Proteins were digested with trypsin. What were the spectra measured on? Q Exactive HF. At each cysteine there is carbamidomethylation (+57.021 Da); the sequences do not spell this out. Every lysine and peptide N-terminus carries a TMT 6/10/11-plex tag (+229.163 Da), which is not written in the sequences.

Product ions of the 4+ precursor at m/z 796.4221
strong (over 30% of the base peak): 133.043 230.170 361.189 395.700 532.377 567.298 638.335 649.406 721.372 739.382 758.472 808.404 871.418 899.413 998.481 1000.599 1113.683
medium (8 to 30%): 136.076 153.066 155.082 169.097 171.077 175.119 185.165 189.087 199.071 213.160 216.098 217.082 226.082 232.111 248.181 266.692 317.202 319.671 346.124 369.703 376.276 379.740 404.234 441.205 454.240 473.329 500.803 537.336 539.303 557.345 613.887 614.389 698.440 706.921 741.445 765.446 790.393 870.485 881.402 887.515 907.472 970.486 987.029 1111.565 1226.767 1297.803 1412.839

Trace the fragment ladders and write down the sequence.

Precursor m/z 796.4221 at 4+ works out to 3181.659 Da neutral mass.

y series, read from the C-terminus, beginning at water plus a proton (19.018):
y1 175.119: +156.101 = R
y2 532.377: +357.258 = K(+229.16)
y4 758.472: +226.095 = a gap that may be E + P (this step gives no order)
y5 887.515: +129.043 = E
y6 1000.599: +113.084 = L/I
y7 1113.683: +113.084 = L/I
y8 1226.767: +113.084 = L/I
y9 1297.803: +71.036 = A
y10 1412.839: +115.036 = tentatively D
Last y -> MH+ (whole peptide): 1769.83 = unidentified residues

b ions, from the N-terminus, starting at a proton (1.007):
b1 317.202: +316.195 = S with the terminal +229.16
b2 404.234: +87.032 = S
b3 567.298: +163.064 = Y
b4 638.335: +71.037 = A
b5 739.382: +101.047 = T
b6 899.413: +160.031 = C(+57.02)
b7 998.481: +99.068 = V
b8 1111.565: +113.084 = L/I

b 1111.565 plus y 1412.839 differs from the neutral mass plus two protons by 659.27 = unidentified residues

The steps fix SSYATCVL<659.27><115.036>ALLLE<226.095>KR, where a mass stands for residues that they leave open. Leu and Ile weigh the same, so both are written L.

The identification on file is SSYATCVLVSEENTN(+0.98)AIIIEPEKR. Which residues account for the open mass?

659.27: VSEENT, 659.276 by calculation
115.036: N(+0.98), 115.027 by calculation
226.095: PE, 226.095 by calculation
Peptide mass: 3181.658 Da (calculated).

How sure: firm
Fragment annotation: 133.04 [imm. C(cam)]; 136.08 [imm. Y]; 175.12 [y1]; 185.17 [internal-VL-CO]; 189.09 [internal-SE-CO]; 199.07 [internal-SE-H2O]; 213.16 [internal-VL]; 216.10 [internal-NT]; 217.08 [internal-SE]; 230.17 [tag ion]; 266.69 [y2++]; 317.20 [b1]; 346.12 [internal-SEE]; 379.74 [y4++]; 404.23 [b2]; 500.80 [y6++]; 532.38 [y2]; 539.30 [a3]; 557.35 [y7++]; 567.30 [b3]; 613.89 [y8++]; 614.39 [y8++ M+1]; 638.34 [b4]; 649.41 [y9++]; 706.92 [y10++]; 721.37 [b5-H2O]; 739.38 [b5]; 741.45 [y4-NH3]; 758.47 [y4]; 870.49 [y5-NH3]; 871.42 [a6]; 881.40 [b6-H2O]; 887.52 [y5]; 899.41 [b6]; 970.49 [a7]; 987.03 [y15++]; 998.48 [b7]; 1000.60 [y6]; 1111.57 [b8]; 1113.68 [y7]; 1226.77 [y8]; 1297.80 [y9]; 1412.84 [y10]